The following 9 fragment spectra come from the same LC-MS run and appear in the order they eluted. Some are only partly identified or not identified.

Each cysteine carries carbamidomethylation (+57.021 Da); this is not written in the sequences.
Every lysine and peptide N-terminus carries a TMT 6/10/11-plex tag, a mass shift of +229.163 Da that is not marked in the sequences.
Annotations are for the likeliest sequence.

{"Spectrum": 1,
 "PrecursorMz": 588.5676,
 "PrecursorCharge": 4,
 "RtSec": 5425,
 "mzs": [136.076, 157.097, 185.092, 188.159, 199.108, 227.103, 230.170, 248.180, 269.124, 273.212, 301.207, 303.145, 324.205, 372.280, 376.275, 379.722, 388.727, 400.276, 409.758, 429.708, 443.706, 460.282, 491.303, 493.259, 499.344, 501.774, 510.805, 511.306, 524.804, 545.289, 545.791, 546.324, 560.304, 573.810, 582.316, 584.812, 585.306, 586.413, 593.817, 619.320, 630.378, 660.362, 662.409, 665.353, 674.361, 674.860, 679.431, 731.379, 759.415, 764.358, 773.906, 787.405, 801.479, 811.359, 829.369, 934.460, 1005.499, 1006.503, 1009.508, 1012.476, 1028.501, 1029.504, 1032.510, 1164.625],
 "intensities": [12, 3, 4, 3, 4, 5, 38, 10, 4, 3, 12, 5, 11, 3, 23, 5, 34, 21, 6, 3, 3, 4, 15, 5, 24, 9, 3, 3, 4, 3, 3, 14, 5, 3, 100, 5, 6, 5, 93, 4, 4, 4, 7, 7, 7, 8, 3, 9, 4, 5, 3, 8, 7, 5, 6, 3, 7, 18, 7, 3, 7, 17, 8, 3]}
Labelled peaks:
y1 +K: 376.275
y2 +D: 491.303
y3^2 +R: 324.205
y4^2 +E: 388.727
y6^2 +PE: 501.774
y7^2 +S: 545.289
y8^2 +P: 593.817
b1 +A: 301.207
b2 +V: 400.276
b3 +V: 499.344
b4 +Y: 662.409
b5^2 +R: 409.758
b7^2 +ET: 524.804
b8^2 +D: 582.316
b10^2 +PS: 674.361
b12^2 +PE: 787.405
y3-17: 630.378
y4-17: 759.415
y4-18^2: 379.722
y6-17^2: 493.259
y8-18^2: 584.812
y8-17^2: 585.306
b5-17: 801.479
b10-18^2: 665.353
a1: 273.212
a2: 372.280
internal PS-28: 157.097
internal PS: 185.092
internal PE-28: 199.108
internal PE: 227.103
imm(Y): 136.076
cleaved tag: 230.170
y7^2 iso1: 545.791
b10^2 iso1: 674.860
Peptide matches:
- AVVYRETDPSPEERDK selected as M+2 | 0.99
PTMs: only the fixed ones

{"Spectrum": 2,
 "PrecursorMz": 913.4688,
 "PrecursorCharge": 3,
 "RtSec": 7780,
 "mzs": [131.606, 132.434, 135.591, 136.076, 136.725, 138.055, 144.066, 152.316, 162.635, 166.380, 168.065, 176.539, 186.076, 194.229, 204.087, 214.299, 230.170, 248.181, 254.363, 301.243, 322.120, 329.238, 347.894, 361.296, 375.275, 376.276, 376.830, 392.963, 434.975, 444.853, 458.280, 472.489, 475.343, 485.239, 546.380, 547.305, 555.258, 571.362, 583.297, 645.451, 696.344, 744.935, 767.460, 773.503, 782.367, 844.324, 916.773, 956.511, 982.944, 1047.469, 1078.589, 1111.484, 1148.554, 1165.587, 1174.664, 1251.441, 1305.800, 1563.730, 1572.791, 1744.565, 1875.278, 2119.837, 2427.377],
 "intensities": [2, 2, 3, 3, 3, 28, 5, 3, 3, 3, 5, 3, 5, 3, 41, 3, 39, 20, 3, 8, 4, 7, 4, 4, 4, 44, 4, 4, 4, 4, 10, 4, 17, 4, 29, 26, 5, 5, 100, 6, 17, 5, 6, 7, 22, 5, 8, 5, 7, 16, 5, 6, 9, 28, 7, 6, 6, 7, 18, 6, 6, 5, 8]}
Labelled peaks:
y1 +K: 376.276
y2 +V: 475.343
y3 +A: 546.380
y4 +V: 645.451
y5 +Q: 773.503
y9: 1174.664
y13: 1572.791
b1 +V: 329.238
b2 +E: 458.280
b3 +L: 571.362
b7: 1165.587
b7^2: 583.297
b9^2 +PE: 696.344
b11 +GD: 1563.730
b11^2: 782.367
b15^2: 982.944
b7-17: 1148.554
a1: 301.243
imm(Y): 136.076
cleaved tag: 230.170
Peptide matches:
- VELCRYDPEGDNTGEQVAVK selected as M+1 | 0.99
PTMs: only the fixed ones

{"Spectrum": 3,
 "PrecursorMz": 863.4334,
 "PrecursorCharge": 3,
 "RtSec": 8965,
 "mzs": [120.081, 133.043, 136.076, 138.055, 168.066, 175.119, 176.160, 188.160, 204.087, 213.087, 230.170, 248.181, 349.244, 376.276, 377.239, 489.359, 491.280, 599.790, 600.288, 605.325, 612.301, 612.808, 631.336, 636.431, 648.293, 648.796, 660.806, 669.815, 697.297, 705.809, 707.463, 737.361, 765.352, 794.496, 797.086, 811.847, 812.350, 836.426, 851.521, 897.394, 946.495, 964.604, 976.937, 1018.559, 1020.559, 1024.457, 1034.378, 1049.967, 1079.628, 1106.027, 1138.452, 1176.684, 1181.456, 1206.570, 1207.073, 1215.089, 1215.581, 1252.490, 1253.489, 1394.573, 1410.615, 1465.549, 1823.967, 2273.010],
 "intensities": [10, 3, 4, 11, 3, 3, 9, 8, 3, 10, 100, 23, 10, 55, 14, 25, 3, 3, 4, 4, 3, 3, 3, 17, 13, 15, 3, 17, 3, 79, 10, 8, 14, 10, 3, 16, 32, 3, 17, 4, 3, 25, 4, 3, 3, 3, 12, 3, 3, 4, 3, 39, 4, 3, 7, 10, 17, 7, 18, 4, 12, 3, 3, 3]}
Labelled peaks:
y1 +K: 376.276
y2 +L: 489.359
y3 +F: 636.431
y4 +A: 707.463
y5 +S: 794.496
y6 +G: 851.521
y7 +L: 964.604
y8 +D: 1079.628
y9 +P: 1176.684
b1 +F: 377.239
b3 +GG: 491.280
b4 +N: 605.325
b5 +C: 765.352
b7 +VC: 1024.457
b9^2 +RD: 648.293
b10 +D: 1410.615
b10^2: 705.809
b12^2 +PD: 811.847
b10-17^2: 697.297
a1: 349.244
a5: 737.361
internal DP: 213.087
imm(F): 120.081
imm(C(cam)): 133.043
cleaved tag: 230.170
b9^2 iso1: 648.796
b12^2 iso1: 812.350
Peptide matches:
- FGGNCVCRDDPDLGSAFLK selected as M+2 | 0.99
PTMs: only the fixed ones

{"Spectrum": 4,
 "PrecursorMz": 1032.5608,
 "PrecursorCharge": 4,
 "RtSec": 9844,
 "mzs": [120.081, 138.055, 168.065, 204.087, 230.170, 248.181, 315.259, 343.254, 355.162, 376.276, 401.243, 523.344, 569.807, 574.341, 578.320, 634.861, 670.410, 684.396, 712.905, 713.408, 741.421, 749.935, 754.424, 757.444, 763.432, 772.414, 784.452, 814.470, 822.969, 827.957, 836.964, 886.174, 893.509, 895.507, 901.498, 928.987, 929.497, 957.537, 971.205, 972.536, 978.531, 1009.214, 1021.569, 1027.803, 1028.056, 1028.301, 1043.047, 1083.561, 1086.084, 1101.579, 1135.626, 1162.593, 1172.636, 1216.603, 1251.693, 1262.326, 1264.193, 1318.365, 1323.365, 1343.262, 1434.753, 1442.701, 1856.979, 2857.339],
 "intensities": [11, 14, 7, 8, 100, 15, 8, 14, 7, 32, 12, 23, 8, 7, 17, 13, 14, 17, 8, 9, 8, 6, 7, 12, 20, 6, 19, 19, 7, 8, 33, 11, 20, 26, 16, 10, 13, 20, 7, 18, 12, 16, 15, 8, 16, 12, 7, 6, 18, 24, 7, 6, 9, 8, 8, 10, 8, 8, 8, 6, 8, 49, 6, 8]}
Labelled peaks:
y1 +K: 376.276
y2 +F: 523.344
y3 +F: 670.410
y4 +S: 757.444
y5 +G: 814.470
y6 +S: 901.498
y7 +A: 972.536
y8 +E: 1101.579
y9 +D: 1216.603
y11 +PE: 1442.701
y13 +GK: 1856.979
y13^2: 928.987
y14^2 +V: 978.531
y15^2 +E: 1043.047
b1 +L: 343.254
b4 +SGS: 574.341
b6^2 +AR: 401.243
b9^2 +PQE: 578.320
b10^2 +L: 634.861
b11^2 +V: 684.396
b12^2 +G: 712.905
b13^2 +T: 763.432
b14^2 +F: 836.964
b15^2 +I: 893.509
b16^2 +Q: 957.537
b17^2 +Q: 1021.569
b18^2 +E: 1086.084
b19^2 +V: 1135.626
b21^3 +GK: 895.507
b24^3 +PED: 1009.214
y8-18: 1083.561
y17-17^2: 1162.593
b6-17: 784.452
b9-17^2: 569.807
b10-17: 1251.693
b13-18^2: 754.424
b14-18^2: 827.957
a1: 315.259
precursor-18^4: 1027.803
precursor-17^4: 1028.056
internal PQE: 355.162
imm(F): 120.081
cleaved tag: 230.170
b12^2 iso1: 713.408
precursor-17^4 iso1: 1028.301
Peptide matches:
- LSGSARPQELVGTFIQQEVGKPEDEASGSFFK selected as M+1 | 0.99
PTMs: only the fixed ones

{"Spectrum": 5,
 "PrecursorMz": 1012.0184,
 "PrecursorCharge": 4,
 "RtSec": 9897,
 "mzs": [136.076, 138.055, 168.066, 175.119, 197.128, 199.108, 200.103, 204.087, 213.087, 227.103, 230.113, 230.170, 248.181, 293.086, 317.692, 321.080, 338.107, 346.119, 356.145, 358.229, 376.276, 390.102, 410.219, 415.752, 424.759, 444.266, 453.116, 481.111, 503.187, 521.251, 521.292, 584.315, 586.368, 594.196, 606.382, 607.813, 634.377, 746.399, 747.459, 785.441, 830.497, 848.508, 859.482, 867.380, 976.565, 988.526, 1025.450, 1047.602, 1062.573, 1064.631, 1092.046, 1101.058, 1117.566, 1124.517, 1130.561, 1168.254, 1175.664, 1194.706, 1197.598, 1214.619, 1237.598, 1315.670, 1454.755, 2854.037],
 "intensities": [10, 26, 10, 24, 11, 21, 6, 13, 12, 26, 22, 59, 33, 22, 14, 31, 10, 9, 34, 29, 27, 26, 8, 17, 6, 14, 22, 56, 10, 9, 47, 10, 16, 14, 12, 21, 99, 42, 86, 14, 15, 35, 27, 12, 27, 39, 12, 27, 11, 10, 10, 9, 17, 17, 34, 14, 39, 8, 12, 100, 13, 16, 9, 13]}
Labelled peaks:
y1 +R: 175.119
y5: 586.368
y6 +C: 746.399
y7 +I: 859.482
y8 +E: 988.526
y9 +E: 1117.566
y10 +P: 1214.619
y10^2: 607.813
y11 +T: 1315.670
b1 +Q: 358.229
b2 +Y: 521.292
b3 +L: 634.377
b4 +L: 747.459
b5 +T: 848.508
b6 +Q: 976.565
b7 +A: 1047.602
b8 +Q: 1175.664
y10-17: 1197.598
b5-18: 830.497
b17-17^2: 1092.046
b24-18^2: 1454.755
a3: 606.382
internal TP: 199.108
internal QA: 200.103
internal PE: 227.103
internal TQ: 230.113
internal CAN: 346.119
internal PEE: 356.145
imm(Y): 136.076
cleaved tag: 230.170
Peptide matches:
- QYLLTQAQPGPWEYHSAVLTSQTPEEICANIIR selected as M+2 | 0.95
PTMs: only the fixed ones

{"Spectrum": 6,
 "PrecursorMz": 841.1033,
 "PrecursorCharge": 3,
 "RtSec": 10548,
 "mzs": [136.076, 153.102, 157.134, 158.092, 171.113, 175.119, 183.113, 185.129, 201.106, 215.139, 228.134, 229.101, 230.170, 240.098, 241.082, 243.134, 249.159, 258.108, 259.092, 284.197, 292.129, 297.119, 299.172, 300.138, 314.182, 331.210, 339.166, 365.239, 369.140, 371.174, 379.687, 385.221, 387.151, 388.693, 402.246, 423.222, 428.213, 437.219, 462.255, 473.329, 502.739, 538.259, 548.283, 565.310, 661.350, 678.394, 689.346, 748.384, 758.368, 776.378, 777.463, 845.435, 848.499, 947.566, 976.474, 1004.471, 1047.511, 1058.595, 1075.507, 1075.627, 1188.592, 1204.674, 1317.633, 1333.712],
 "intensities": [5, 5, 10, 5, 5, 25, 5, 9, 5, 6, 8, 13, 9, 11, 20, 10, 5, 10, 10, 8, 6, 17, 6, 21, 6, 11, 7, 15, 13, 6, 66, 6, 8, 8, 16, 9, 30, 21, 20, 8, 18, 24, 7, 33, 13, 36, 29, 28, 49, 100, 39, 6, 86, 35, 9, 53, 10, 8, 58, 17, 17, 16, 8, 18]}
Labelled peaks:
y1 +R: 175.119
y3 +GV: 331.210
y4 +A: 402.246
y5 +Y: 565.310
y6 +I: 678.394
y7 +V: 777.463
y8 +A: 848.499
y9 +V: 947.566
y10 +Q: 1075.627
y11 +E: 1204.674
y12 +E: 1333.712
b4: 689.346
b5 +S: 776.378
b7 +PM: 1004.471
b8 +A: 1075.507
b9 +I: 1188.592
b10 +E: 1317.633
y1-17: 158.092
y3-17: 314.182
y4-17: 385.221
y5-17: 548.283
y10-17: 1058.595
b5-18: 758.368
a4: 661.350
a5: 748.384
a7: 976.474
a8: 1047.511
internal AI-28: 157.134
internal VA: 171.113
internal AI: 185.129
internal PM-28: 201.106
internal IE-28: 215.139
internal QV: 228.134
internal PM: 229.101
internal EQ-18: 240.098
internal EE-18: 241.082
internal IE: 243.134
internal EQ: 258.108
internal EE: 259.092
internal AVI: 284.197
internal QY: 292.129
internal QVA: 299.172
internal PMA: 300.138
internal EEQ-18: 369.140
internal EEQ: 387.151
internal EQVA: 428.213
imm(Y): 136.076
cleaved tag: 230.170
Peptide matches:
- Q(-17.03)GQYSPMAIEEQVAVIYAGVR | 0.35
- QGQ(-17.03)YSPMAIEEQVAVIYAGVR | 0.35

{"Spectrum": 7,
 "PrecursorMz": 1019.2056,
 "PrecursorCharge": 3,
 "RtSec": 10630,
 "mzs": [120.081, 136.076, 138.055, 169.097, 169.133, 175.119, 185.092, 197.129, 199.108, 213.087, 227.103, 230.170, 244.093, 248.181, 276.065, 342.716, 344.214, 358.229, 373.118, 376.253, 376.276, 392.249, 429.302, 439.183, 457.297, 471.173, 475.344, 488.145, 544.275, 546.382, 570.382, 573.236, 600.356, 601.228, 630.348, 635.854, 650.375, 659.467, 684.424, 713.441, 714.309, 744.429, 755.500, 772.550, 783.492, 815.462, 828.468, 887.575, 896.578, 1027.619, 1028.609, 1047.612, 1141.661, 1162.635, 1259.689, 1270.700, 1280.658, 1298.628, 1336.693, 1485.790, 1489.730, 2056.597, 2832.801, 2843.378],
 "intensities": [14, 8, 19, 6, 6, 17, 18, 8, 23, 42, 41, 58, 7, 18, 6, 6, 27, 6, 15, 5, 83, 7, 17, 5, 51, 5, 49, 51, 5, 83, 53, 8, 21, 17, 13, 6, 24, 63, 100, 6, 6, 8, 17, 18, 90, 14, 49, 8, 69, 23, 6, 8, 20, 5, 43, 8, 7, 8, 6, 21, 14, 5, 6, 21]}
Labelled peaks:
y1 +K: 376.276
y2 +V: 475.344
y3 +A: 546.382
y4 +L: 659.467
y5 +I: 772.550
y6 +D: 887.575
y7 +C: 1047.612
y8 +D: 1162.635
y9 +P: 1259.689
y9^2: 630.348
y11 +PE: 1485.790
b1 +N: 344.214
b2 +L: 457.297
b3 +I: 570.382
b4 +N: 684.424
b5 +V: 783.492
b6 +L: 896.578
b7 +M: 1027.619
b8 +N: 1141.661
b9 +E: 1270.700
a2: 429.302
a5: 755.500
internal SP: 185.092
internal PE-28: 199.108
internal PD: 213.087
internal PE: 227.103
internal NE: 244.093
internal DC: 276.065
internal PDC: 373.118
internal PDPE: 439.183
internal PDCD: 488.145
internal PDCDI: 601.228
internal PDCDIL: 714.309
cleaved tag: 230.170
Peptide matches:
- NLINVLMNESPDPEPDCDILAVK selected as M+1 | 0.99
PTMs: only the fixed ones

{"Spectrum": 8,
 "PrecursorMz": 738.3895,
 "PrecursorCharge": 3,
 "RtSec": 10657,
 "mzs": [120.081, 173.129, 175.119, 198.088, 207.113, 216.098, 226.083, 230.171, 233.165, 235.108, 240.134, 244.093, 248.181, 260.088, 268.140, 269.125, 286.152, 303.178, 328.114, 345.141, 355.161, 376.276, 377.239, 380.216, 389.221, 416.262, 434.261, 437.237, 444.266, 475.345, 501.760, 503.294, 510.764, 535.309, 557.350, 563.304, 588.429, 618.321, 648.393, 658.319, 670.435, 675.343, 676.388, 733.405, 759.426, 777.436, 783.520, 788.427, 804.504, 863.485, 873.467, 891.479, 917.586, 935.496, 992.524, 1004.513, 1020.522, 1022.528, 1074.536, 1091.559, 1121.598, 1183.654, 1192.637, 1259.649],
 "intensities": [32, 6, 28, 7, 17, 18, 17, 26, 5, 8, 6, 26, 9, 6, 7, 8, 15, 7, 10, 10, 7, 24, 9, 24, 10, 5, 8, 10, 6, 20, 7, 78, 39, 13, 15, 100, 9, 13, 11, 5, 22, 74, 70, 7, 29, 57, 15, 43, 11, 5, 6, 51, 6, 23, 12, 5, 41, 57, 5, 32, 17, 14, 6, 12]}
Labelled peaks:
y1 +R: 175.119
y2 +Q: 303.178
y3 +L: 416.262
y4 +S: 503.294
y5 +D: 618.321
y6 +G: 675.343
y7 +L: 788.427
y8 +F: 935.496
y9 +S: 1022.528
y10 +V: 1121.598
y11 +A: 1192.637
b1 +F: 377.239
b2 +G: 434.261
b3 +E: 563.304
b4 +I: 676.388
b5 +T: 777.436
b6 +N: 891.479
b7 +E: 1020.522
b8 +A: 1091.559
y2-17: 286.152
y6-17: 658.319
y9-18: 1004.513
b5-18: 759.426
b6-18: 873.467
b8-17: 1074.536
b10-18: 1259.649
a3: 535.309
a4: 648.393
a6: 863.485
a7: 992.524
internal TN-18: 198.088
internal SF-28: 207.113
internal TN: 216.098
internal NE-18: 226.083
internal SF: 235.108
internal NE: 244.093
internal GDS: 260.088
internal TNE: 345.141
imm(F): 120.081
cleaved tag: 230.171
Peptide matches:
- FGEITNEAVSFLGDSLQR selected as M+1 | 0.99
PTMs: only the fixed ones

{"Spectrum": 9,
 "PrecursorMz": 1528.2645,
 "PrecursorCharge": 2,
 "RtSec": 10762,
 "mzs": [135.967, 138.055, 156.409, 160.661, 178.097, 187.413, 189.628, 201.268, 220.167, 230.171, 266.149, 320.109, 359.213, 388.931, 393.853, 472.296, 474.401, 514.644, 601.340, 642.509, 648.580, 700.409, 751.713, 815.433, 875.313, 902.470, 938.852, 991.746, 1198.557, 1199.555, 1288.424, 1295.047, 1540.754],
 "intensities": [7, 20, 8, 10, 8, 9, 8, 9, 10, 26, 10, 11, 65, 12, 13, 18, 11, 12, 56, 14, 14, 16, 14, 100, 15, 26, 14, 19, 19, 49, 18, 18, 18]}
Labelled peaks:
y11: 1198.557
b1 +E: 359.213
b2 +I: 472.296
b3 +E: 601.340
b4 +V: 700.409
b5 +D: 815.433
b6 +S: 902.470
cleaved tag: 230.171
y11 iso1: 1199.555
Peptide matches:
- EIEVDSSPSVLEILDTAGTEQFASMR selected as M+2 | 0.90
PTMs: only the fixed ones

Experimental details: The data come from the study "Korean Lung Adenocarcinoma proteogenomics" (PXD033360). The sample was prepared from Homo sapiens. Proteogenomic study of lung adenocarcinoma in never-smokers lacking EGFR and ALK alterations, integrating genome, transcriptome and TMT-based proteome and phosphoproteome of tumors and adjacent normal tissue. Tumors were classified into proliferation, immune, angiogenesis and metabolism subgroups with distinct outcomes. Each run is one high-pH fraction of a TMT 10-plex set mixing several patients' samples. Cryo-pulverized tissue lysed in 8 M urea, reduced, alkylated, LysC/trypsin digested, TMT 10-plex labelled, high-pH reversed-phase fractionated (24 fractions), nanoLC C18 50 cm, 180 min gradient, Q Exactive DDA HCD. Experimental condition: material: lung tissue; clinical group: never-smoker lung adenocarcinoma without EGFR or ALK alteration; extract: tryptic peptides, high-pH reversed-phase fraction, global proteome; fraction: 2. Protein digestion was performed with trypsin. Recorded with HCD fragmentation (instrument: Q Exactive).